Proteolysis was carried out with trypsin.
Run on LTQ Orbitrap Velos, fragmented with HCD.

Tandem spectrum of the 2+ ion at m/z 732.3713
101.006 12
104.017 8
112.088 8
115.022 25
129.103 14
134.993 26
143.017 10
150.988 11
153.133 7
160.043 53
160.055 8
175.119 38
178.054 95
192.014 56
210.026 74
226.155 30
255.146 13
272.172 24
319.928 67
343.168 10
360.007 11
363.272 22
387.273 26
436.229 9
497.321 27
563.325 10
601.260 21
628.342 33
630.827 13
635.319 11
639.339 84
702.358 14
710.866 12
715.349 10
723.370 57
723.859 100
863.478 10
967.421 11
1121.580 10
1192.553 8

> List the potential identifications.
ADREEHTQPKPR
How sure: high
Other candidates: n/a

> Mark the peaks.
ion	m/z
y(1)	175.12
y(2)	272.17
y(4)	497.32
y(7)	863.48
y(9)	1121.58
y(10)^2	639.34
b(3)	343.17
b(5)	601.26
b(8)	967.42
b(10)	1192.55
y(2)-NH3	255.15
y(10)-NH3^2	630.83
p-H2O^2	723.37
p-NH3^2	723.86
imm R-NH3	112.09

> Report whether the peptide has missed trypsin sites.
1, after R3.

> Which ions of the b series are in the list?
b3, b5, b8 and b10.

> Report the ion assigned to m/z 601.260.
That peak, m/z 601.260, is b(5): the first 5 residues (ADREE), charge 1+.